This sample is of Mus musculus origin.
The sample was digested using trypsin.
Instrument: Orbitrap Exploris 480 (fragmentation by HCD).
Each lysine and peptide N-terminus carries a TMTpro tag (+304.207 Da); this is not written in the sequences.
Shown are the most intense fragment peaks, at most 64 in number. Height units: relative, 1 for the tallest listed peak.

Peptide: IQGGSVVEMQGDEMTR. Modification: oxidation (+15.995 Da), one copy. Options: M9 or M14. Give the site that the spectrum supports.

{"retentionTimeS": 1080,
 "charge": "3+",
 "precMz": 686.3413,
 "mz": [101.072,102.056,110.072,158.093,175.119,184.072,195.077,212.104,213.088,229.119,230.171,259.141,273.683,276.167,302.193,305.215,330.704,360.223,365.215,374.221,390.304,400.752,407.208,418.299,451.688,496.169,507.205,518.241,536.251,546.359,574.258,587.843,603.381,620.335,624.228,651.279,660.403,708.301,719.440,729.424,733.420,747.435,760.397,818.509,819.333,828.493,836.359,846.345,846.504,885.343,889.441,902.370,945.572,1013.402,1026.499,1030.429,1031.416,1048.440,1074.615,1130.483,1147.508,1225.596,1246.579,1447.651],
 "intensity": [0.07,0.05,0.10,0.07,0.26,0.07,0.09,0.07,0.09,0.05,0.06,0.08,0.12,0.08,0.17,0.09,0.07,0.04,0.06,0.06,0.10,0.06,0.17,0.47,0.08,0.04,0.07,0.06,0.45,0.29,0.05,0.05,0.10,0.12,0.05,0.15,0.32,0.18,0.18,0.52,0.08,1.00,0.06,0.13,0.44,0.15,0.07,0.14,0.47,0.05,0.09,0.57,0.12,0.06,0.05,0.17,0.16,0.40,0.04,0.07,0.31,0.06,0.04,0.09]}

Localized to M9: IQGGSVVEM(+15.99)QGDEMTR. The observation of y3 at 407.208, y4 at 536.251 and y6 at 708.301 is consistent with M9 and inconsistent with M14.

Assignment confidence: 99%
Annotated peaks:
ion	m/z
y1	175.119
y2	276.167
y3	407.208
y4	536.251
y5	651.279
y6	708.301
y7	836.359
b1	418.299
b2	546.359
b3	603.381
b4	660.403
b5	747.435
b6	846.504
b7	945.572
b8	1074.615
y1-NH3	158.093
y2-NH3	259.141
y4-H2O	518.241
y7-NH3	819.333
y9-CH4SO	1048.440
y10-CH4SO	1147.508
y11-CH4SO	1246.579
y14-CH4SO	1447.651
b5-H2O	729.424
b6-H2O	828.493
a1	390.304
a5	719.440
a6	818.509
int(VE)	229.119
imm. Q	101.072
imm. E	102.056
whole tag	305.215